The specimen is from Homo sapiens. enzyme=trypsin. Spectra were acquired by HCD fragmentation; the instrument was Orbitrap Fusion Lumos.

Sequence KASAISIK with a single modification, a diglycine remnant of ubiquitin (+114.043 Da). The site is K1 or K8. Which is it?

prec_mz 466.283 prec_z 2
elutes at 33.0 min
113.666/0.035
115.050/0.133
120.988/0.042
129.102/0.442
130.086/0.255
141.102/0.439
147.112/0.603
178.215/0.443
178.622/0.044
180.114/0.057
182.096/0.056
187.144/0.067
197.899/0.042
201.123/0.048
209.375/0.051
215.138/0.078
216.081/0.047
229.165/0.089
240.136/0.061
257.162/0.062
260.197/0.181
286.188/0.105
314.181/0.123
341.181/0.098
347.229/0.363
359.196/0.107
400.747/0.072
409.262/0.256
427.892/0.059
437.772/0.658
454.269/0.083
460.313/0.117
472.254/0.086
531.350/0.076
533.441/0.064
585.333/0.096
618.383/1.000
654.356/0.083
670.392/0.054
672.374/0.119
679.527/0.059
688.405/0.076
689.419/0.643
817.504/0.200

The modification lies on K1, hence K[GG]ASAISIK. Looking at y1 at 147.112, y6 at 618.383 and y7 at 689.419, the match is with K1, not with K8.

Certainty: very high
Annotation:
129.10 y1-H2O
130.09 y1-NH3
147.11 y1
201.12 IS internal
260.20 y2
286.19 a2
314.18 b2
347.23 y3
359.20 SAIS internal
460.31 y4
472.25 b4
531.35 y5
585.33 b5
618.38 y6
654.36 b6-H2O
672.37 b6
689.42 y7